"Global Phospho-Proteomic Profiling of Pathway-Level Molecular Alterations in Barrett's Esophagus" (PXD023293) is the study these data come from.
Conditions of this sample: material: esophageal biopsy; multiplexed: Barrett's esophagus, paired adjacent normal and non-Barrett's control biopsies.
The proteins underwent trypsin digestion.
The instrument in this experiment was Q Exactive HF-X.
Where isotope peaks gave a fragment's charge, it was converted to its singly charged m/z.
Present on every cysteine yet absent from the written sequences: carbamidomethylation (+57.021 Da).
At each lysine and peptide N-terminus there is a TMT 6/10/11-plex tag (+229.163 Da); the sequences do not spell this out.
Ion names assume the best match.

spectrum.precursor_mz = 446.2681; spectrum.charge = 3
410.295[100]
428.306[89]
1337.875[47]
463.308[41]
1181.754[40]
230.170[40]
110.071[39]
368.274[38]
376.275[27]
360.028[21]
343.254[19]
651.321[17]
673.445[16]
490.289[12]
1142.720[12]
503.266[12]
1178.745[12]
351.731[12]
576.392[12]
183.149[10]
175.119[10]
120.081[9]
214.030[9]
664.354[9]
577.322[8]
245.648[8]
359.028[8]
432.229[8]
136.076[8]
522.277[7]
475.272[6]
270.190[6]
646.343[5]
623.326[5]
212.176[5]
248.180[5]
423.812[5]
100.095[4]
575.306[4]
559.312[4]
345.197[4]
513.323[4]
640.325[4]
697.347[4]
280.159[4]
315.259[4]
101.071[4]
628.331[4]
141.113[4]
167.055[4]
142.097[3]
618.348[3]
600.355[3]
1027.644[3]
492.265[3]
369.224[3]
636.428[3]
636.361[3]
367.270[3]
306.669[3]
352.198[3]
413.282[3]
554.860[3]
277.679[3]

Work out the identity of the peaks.
376.275 is y1 | 463.308 is y2 | 576.392 is y3 | 673.445 is y4 | 343.254 is b1 | 490.289 is b2 | 577.322 is b3 | 664.354 is b4 | 513.323 is b3-CH4SO | 559.312 is b3-H2O | 600.355 is b4-CH4SO | 646.343 is b4-H2O | 315.259 is a1 | 636.361 is a4 | 230.170 is tag ion

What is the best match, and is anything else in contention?
IM(ox)SSPLSK (very strong, 99%)

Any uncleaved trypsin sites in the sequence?
Zero missed sites.

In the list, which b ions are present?
b1, b2, b3 and b4.

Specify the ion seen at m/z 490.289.
The identity of the m/z 490.289 peak is b2: the first 2 residues (IM), charge 1+.